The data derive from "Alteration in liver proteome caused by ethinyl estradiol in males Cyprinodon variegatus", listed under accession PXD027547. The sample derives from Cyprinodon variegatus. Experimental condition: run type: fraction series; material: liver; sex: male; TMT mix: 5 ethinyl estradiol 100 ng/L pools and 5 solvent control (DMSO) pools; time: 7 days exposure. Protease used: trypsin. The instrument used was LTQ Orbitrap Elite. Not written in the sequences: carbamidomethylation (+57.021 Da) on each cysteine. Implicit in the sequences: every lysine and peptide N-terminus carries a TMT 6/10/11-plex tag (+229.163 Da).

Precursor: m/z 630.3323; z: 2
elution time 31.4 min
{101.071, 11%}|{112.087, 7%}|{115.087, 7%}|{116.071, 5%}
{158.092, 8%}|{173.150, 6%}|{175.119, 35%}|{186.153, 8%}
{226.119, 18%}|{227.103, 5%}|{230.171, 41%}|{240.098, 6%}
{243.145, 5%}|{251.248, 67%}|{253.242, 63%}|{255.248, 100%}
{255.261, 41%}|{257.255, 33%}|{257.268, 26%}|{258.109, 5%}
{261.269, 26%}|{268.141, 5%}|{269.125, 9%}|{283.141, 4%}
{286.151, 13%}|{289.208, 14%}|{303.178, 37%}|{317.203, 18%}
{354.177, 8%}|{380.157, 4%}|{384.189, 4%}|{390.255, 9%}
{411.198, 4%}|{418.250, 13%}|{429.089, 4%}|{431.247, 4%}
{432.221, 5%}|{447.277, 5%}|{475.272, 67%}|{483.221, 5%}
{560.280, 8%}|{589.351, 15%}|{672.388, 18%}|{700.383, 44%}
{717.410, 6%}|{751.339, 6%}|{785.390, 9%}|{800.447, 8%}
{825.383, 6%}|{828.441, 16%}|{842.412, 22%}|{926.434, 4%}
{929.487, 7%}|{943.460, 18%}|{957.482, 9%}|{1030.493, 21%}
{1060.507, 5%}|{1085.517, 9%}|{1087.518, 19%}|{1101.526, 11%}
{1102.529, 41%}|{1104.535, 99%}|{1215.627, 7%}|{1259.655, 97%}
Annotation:
101.071  imm(Q)
112.087  imm(R-NH3)
158.092  y1-NH3
175.119  y1
230.171  cleaved tag
283.141  internal-GPQ
286.151  y2-NH3
289.208  a1
303.178  y2
317.203  b1
354.177  internal-PQQ
384.189  internal-TGPQ
390.255  a2
411.198  internal-GPQQ
418.250  b2
432.221  y3
447.277  a3
475.272  b3
483.221  internal-PQQE
560.280  y4
672.388  a5
700.383  b5
785.390  y6
800.447  a6
825.383  y7-NH3
828.441  b6
842.412  y7
926.434  y8-NH3
929.487  a7
943.460  y8
957.482  b7
1259.655  p
Suggested sequence: STGPQQEQR
How sure: 0.99
Modified residues: only the fixed ones
Elemental formula: C48[13C]4H87N16[15N]O19
Monoisotopic mass: 1258.6469 Da
Error: +2.5 ppm
Intensity explained: 45%
Bond coverage: 7 of 8
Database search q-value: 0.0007
Species: Cyprinodon variegatus
Specificity: one end was not made by the enzyme
Order not shown by the fragments: P4-Q5